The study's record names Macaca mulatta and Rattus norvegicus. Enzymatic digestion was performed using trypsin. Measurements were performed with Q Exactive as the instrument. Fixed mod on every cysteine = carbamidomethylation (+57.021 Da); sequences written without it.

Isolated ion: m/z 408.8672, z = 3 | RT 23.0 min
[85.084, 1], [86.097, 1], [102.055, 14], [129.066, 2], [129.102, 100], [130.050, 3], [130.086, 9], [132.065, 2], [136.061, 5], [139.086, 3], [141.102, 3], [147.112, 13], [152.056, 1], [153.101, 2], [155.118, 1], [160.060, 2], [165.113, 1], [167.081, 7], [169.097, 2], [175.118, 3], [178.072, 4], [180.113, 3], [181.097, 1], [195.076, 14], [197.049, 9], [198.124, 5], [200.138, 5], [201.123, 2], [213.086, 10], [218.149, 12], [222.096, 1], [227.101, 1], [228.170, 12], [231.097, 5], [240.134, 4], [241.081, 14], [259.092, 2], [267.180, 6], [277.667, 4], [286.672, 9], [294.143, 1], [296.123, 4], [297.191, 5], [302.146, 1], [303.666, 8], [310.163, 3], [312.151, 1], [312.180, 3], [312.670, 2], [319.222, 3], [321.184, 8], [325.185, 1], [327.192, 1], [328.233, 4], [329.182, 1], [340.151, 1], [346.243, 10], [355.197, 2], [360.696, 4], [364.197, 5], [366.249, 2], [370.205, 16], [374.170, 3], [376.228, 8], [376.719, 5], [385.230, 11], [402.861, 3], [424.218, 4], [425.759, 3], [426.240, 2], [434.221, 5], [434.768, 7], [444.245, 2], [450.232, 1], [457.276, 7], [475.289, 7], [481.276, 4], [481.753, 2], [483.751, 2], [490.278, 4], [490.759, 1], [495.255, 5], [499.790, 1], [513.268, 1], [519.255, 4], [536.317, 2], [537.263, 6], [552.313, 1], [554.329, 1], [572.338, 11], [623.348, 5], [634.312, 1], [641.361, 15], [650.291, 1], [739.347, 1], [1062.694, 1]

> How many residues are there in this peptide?
The peptide has 10 residues.

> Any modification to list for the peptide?
Yes, the following: phosphorylation on S5.

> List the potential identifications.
{"EEVKS[+79.9663]PEKAK": 0.99}

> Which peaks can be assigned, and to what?
mz,ion
147.11,y1
218.15,y2
346.24,y3
475.29,y4
572.34,y5
286.67,y5++
434.22,y7++
483.75,y8++
259.09,b2
129.10,y1-H2O
130.09,y1-NH3
200.14,y2-H2O
201.12,y2-NH3
328.23,y3-H2O
165.11,y3-NH3++
457.28,y4-H2O
554.33,y5-H2O
277.67,y5-H2O++
641.36,y6-H3PO4
321.18,y6-H3PO4++
385.23,y7-H3PO4++
434.77,y8-H3PO4++
241.08,b2-H2O
340.15,b3-H2O
490.76,b9-H3PO4++
102.06,a1
231.10,a2
402.86,prec-H2O+++
329.18,int(EKA)
355.20,int(PEK)

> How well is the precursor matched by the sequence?
With a calculated m/z of 408.8672, the error comes to -0.1 ppm.

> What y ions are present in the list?
y1, y2, y3, y4, y5, y7 and y8.

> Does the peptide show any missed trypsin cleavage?
Missed cleavage count: 2; located after K4 and K8.

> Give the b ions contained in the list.
b2.